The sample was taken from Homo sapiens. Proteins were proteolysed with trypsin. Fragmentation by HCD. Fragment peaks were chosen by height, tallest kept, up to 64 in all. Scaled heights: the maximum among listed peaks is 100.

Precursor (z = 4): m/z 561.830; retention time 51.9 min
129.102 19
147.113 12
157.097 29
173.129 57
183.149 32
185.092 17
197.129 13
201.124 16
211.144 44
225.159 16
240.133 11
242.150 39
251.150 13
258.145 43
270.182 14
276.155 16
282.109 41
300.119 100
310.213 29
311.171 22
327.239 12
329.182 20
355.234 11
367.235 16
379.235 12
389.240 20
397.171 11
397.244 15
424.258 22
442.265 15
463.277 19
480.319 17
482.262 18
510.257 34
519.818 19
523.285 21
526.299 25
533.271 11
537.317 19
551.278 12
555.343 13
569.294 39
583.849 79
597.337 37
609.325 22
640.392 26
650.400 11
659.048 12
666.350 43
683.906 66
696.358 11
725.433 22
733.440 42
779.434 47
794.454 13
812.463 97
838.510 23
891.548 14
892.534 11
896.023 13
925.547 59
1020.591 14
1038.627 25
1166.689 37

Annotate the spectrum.
129.102 is a2, 147.113 is y1, 157.097 is b2, 173.129 is int(SI-CO), 183.149 is int(IP-CO), 185.092 is int(PS), 201.124 is int(SI), 211.144 is int(IP), 242.150 is int(IGA), 251.150 is int(HL), 258.145 is y2-H2O, 270.182 is b3, 276.155 is y2, 282.109 is int(PSD-H2O), 300.119 is int(PSD), 310.213 is int(PLV), 329.182 is int(SIGA), 355.234 is int(IGAL), 367.235 is b4, 389.240 is y3, 397.171 is int(PSDP), 397.244 is int(PLVS), 463.277 is y8++, 510.257 is int(PSDPL), 519.818 is y9++, 526.299 is y4, 551.278 is b6-H2O, 555.343 is y10++, 569.294 is b6, 583.849 is y11++, 597.337 is y5, 609.325 is int(PSDPLV), 640.392 is y12++, 659.048 is y19+++, 666.350 is b7, 683.906 is y13++, 725.433 is y6, 733.440 is y14++, 779.434 is b8, 794.454 is y7-H2O, 812.463 is y7, 838.510 is y16++, 896.023 is y17++, 925.547 is y8, 1038.627 is y9, 1166.689 is y11

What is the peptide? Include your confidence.
VGIPSDPLVSIGALISKAHLEK
Certainty: high
Could also be: n/a

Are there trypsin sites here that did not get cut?
1; cleavage was missed after K17.

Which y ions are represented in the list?
y1, y2, y3, y4, y5, y6, y7, y8, y9, y10, y11, y12, y13, y14, y16, y17 and y19.

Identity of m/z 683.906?
The peak at m/z 683.906 is y13++: the last 13 residues (SIGALISKAHLEK), charge 2+.